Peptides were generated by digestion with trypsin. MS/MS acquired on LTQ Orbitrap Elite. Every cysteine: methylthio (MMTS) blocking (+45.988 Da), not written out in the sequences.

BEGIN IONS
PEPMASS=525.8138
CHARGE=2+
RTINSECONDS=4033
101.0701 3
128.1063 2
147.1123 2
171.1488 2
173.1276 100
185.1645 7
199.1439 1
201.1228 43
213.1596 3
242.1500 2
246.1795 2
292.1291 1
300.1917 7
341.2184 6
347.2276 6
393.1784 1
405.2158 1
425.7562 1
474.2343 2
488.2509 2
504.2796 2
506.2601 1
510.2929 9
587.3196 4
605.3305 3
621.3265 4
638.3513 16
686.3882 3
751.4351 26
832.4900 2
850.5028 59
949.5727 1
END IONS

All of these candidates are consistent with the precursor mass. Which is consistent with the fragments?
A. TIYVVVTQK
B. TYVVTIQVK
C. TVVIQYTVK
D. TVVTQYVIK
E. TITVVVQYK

TVVIQYTVK, candidate C. In terms of matched b and y ions, the counts are 2 for A, 3 for B, 11 for C, 7 for D and 2 for E.

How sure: secure
Peaks accounted for:
147.11	y(1)
246.18	y(2)
347.23	y(3)
510.29	y(4)
638.35	y(5)
751.44	y(6)
850.50	y(7)
425.76	y(7)++
949.57	y(8)
201.12	b(2)
300.19	b(3)
621.33	y(5)-NH3
832.49	y(7)-H2O
686.39	b(6)-H2O
173.13	a(2)
171.15	int VV-CO
185.16	int VI-CO
199.14	int VV
213.16	int VI
242.15	int IQ
292.13	int QY
341.22	int VIQ
393.18	int QYT
405.22	int IQY
504.28	int VIQY
506.26	int IQYT
101.07	Q immonium